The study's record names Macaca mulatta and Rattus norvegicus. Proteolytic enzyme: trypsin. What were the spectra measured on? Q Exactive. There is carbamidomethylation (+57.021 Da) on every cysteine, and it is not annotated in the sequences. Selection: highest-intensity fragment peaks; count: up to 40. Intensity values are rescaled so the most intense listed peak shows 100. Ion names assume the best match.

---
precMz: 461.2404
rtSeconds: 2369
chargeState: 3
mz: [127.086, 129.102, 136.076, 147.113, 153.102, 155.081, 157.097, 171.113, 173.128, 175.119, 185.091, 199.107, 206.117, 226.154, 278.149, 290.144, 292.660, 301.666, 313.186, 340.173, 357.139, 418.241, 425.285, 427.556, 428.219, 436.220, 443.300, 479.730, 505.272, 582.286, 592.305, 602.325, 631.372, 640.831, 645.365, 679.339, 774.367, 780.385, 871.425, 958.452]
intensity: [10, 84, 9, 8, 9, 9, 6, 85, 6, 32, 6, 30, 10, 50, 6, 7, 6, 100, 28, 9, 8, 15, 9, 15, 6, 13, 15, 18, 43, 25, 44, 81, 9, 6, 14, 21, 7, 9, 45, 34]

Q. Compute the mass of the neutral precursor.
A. In daltons, 1380.699, from (m/z − 1.00728) × 3.

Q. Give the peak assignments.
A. y1+ +R (175.119), y2+ +D (290.144), y3+ +K (418.241), y4+ +S (505.272), y5+ +P (602.325), y5++ (301.666), y7+ +GD (774.367), y8+ +P (871.425), y8++ (436.220), y9+ +S (958.452), y9++ (479.730), y11++ +PK (592.305), y12++ +P (640.831), y12+++ (427.556), b2+ +TP (199.107), b8+ (780.385), y5-H2O++ (292.660), b3-H2O+ (278.149), a2+ (171.113), int. PG-CO (127.086), int. PG (155.081), int. SP-CO (157.097), int. SP (185.091), int. PK (226.154), int. PKS (313.186), int. SPGD (357.139), int. PKSPGD (582.286)

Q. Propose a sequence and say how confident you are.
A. TPPKSPGDPSKDR (prob. 0.99)